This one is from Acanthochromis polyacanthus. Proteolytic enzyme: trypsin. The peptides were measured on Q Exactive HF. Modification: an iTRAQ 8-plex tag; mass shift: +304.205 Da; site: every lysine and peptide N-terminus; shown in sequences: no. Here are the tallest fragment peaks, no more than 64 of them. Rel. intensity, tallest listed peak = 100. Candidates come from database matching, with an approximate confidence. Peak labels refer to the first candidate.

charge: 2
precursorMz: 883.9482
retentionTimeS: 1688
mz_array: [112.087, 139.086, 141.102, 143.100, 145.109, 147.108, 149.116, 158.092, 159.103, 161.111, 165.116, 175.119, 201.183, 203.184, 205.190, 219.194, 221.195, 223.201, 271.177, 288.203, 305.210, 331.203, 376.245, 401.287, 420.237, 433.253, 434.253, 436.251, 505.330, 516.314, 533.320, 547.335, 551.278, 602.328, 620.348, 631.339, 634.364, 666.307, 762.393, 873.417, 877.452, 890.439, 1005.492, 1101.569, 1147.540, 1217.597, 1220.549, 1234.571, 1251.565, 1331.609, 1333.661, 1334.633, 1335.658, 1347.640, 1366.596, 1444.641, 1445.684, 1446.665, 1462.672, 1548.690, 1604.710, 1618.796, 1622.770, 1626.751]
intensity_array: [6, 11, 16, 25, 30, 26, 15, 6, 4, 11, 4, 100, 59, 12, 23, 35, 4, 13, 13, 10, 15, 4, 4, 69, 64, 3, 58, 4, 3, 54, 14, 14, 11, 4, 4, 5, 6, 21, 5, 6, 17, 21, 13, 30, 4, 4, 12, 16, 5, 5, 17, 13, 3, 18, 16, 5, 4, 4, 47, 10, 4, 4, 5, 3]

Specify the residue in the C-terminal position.
R, that is, arginine.

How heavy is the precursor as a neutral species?
A neutral mass of 1765.882 Da follows from (m/z − 1.00728) × 2.

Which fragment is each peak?
y1 +R (175.119); y2 +L (288.203); y3 +I (401.287); y4 +D (516.314); y5 +D (631.339); y6 +M (762.393); y7 +Q (890.439); y9 +QE (1147.540); y10 +S (1234.571); y11 +L (1347.640); b1 +D (420.237); b2 +L (533.320); b3 +S (620.348); b5 +QE (877.452); b8 +QMD (1251.565); b9 +D (1366.596); y1-17 (158.092); y2-17 (271.177); y7-17 (873.417); b10-17 (1462.672); a2 (505.330); R-17 immonium (112.087); cleaved tag (305.210)

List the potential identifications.
DLSQEQMDDILR
ID confidence: good, 95%